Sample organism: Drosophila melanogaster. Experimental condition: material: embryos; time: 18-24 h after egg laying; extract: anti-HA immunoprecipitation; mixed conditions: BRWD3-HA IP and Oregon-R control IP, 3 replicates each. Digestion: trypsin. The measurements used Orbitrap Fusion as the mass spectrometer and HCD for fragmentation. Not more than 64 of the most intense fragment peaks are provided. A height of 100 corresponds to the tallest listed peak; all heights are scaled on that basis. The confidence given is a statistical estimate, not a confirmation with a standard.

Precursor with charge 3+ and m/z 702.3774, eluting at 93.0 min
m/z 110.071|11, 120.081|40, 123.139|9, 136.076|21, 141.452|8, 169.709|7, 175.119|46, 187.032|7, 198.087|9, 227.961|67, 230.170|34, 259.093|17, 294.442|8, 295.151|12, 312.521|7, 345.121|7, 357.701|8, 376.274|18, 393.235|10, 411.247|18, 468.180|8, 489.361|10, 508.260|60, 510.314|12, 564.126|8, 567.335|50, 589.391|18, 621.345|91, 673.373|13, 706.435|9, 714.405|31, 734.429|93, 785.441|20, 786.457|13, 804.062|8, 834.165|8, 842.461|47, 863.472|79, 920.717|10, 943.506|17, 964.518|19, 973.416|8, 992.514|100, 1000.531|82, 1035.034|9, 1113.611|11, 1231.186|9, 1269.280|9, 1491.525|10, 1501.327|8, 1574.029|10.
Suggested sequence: (tmt)-YDILEEIGTGAFGVVHR
Estimated confidence: 99%
Next best: -
PTMs: a TMT 6/10/11-plex tag on the N-terminus; Chemical formula: C93[13C]4H150N23[15N]O28; Backbone bonds with an ion: 15 of 16; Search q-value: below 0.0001; From protein: Bent, isoform F (bt, D1YSG0); Protein's organism: Drosophila melanogaster
Fragment assignments:
m/z 110.071|11 imm H, 120.081|40 imm F, 123.139|9 ?, 136.076|21 imm Y, 141.452|8 ?, 169.709|7 ?, 175.119|46 y1, 187.032|7 ?, 198.087|9 ?, 227.961|67 ?, 230.170|34 tag ion, 259.093|17 int. EE, 294.442|8 ?, 295.151|12 y2-NH3, 312.521|7 ?, 345.121|7 ?, 357.701|8 y6^2, 376.274|18 ?, 393.235|10 b1, 411.247|18 y3, 468.180|8 ?, 489.361|10 ?, 508.260|60 b2, 510.314|12 y4, 564.126|8 ?, 567.335|50 y5, 589.391|18 ?, 621.345|91 b3, 673.373|13 ?, 706.435|9 a4, 714.405|31 y6, 734.429|93 b4, 785.441|20 y7, 786.457|13 ?, 804.062|8 ?, 834.165|8 ?, 842.461|47 y8, 863.472|79 b5, 920.717|10 ?, 943.506|17 y9, 964.518|19 a6, 973.416|8 ?, 992.514|100 b6, 1000.531|82 y10, 1035.034|9 ?, 1113.611|11 y11, 1231.186|9 ?, 1269.280|9 ?, 1491.525|10 ?, 1501.327|8 ?, 1574.029|10 ?.